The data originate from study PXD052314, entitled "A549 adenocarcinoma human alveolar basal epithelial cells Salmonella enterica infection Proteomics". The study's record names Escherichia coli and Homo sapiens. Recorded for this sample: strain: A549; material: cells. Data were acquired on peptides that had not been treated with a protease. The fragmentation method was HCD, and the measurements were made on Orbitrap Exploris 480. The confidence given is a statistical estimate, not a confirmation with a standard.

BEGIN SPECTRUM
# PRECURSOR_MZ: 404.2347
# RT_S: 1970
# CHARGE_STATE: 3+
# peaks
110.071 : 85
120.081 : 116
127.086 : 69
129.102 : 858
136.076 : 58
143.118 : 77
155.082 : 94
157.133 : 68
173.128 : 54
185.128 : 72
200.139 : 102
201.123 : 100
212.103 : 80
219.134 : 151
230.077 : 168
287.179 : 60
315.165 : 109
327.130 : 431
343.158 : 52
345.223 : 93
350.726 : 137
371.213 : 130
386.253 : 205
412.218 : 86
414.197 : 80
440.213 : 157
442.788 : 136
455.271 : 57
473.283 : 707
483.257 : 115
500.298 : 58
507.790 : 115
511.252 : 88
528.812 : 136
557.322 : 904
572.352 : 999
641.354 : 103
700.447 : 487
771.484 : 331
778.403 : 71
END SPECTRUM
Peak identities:
- a_2, 127.086
- b_2, 155.082
- int. LA-CO, 157.133
- int. LA, 185.128
- int. AK, 200.139
- b_3, 212.103
- int. GGD, 230.077
- b_4, 327.130
- int. GGDL, 343.158
- y_3, 345.223
- y_6++, 350.726
- a_5, 412.218
- b_5, 440.213
- y_8++, 442.788
- y_4-H2O, 455.271
- y_4, 473.283
- a_6, 483.257
- y_9++, 500.298
- b_6, 511.252
- y_10++, 528.812
- y_11++, 557.322
- y_5, 572.352
- y_6, 700.447
- y_7, 771.484
Top candidate: PGGDLAKVQRAV (secure)
Calculated mass: 1209.6830 Da | Share of listed intensity explained: 70% | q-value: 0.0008 | Precursor neutral mass: 1209.682 Da | Order taken from the database: R10-V12